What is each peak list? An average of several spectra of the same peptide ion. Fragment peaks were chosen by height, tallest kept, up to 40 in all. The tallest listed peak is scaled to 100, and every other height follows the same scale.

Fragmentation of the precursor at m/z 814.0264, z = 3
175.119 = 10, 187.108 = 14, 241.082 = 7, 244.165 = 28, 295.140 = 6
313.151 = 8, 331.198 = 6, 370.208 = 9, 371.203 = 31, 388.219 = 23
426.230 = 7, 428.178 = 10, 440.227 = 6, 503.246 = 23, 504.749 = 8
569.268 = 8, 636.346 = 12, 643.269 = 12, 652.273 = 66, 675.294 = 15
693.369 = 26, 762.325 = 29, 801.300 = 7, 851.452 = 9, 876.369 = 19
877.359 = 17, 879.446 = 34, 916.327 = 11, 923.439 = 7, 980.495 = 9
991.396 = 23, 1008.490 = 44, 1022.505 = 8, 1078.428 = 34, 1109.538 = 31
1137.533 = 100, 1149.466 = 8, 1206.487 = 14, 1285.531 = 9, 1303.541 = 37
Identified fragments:
mz,ion
244.165,y2
331.198,y3
388.219,y4
503.246,y5
675.294,y7
762.325,y8
876.369,y9
991.396,y10
1078.428,y11
1149.466,y12
1206.487,y13
1303.541,y14
652.273,y14++
371.203,b3
636.346,b6
693.369,b7
879.446,b8
440.227,b8++
1008.490,b9
504.749,b9++
1137.533,b10
569.268,b10++
370.208,y4-H2O
1285.531,y14-H2O
643.269,y14-H2O++
187.108,a2
851.452,a8
980.495,a9
1109.538,a10
313.151,PGAS internal
428.178,PGASN(deam) internal
877.359,y9 M+1
Top hit: DVRPPAGWEEPGASN(deam)NSGDN(deam)GSPK
P(correct): 0.60
Also possible: DVRPPAGWEEPGASNN(deam)SGDN(deam)GSPK (0.35)
The doubt is over which residue is modified.
Protein's organism: Escherichia coli

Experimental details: Organism: Escherichia coli. Peptides were fragmented with HCD.